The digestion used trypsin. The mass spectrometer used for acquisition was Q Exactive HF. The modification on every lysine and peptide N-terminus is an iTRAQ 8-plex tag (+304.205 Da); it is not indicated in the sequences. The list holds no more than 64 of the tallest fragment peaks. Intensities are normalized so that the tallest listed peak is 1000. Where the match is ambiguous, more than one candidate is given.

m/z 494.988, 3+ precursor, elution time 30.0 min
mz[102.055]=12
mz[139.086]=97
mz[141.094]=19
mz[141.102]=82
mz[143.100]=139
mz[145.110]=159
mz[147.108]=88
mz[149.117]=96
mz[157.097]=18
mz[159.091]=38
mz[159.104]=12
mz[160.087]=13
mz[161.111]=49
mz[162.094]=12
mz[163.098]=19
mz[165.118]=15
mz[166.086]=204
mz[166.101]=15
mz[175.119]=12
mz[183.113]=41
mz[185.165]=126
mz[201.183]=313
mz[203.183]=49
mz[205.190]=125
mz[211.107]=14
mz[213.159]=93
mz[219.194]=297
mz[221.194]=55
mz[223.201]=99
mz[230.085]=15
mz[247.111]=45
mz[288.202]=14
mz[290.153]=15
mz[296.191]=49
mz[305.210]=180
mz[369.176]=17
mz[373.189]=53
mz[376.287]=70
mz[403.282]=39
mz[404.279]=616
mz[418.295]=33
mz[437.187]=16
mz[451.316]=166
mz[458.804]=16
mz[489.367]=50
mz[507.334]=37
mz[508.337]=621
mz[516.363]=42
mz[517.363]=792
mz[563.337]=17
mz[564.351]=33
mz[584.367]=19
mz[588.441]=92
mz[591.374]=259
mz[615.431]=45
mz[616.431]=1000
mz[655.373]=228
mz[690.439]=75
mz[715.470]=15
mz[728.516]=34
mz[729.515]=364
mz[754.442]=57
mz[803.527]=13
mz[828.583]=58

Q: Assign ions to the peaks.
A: y1 = 451.316; y2 = 508.337; y3 = 655.373; y4 = 754.442; b1 = 404.279; b2 = 517.363; b3 = 616.431; b4 = 729.515; b5 = 828.583; y3-CH4SO = 591.374; y4-CH4SO = 690.439; y5-CH4SO = 803.527; a1 = 376.287; a2 = 489.367; a3 = 588.441; internal-LV-CO = 185.165; internal-LV = 213.159; internal-VM(+15.99) = 247.111; tag ion = 305.210

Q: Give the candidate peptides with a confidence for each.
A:
1) VLVLVM(+15.99)GK 0.99

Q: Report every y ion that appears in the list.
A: y1, y2, y3 and y4.

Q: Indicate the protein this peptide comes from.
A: Profilin (A0A3Q1GJA8), residues 108 to 115 (not unique: other genes encoding it, 1).

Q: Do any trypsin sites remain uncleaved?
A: Missed sites: 0.